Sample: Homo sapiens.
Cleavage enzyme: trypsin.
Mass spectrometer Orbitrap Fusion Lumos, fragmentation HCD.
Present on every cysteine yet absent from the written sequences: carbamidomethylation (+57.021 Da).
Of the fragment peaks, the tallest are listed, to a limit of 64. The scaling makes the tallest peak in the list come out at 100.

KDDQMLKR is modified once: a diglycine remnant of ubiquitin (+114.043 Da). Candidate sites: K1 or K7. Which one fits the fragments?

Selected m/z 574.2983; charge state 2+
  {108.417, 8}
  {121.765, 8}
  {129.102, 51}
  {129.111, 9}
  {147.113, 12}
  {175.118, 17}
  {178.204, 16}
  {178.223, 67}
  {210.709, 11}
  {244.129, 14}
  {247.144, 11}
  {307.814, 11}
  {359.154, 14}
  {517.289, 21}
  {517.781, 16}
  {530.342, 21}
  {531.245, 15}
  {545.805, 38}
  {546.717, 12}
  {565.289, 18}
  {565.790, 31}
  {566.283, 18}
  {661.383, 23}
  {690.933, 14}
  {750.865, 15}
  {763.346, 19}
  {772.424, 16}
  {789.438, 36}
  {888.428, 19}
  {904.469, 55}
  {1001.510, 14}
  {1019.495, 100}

Localization to K7 is in line with y5 at 789.438, y6 at 904.469 and y7 at 1019.495; localization to K1 is not. K7 is the site: KDDQMLK[GG]R.

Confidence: near certain
Peak labels:
- 175.118: y1
- 244.129: b2
- 359.154: b3
- 530.342: y3
- 565.289: precursor-H2O 2+
- 565.790: precursor-NH3 2+
- 661.383: y4
- 789.438: y5
- 904.469: y6
- 1019.495: y7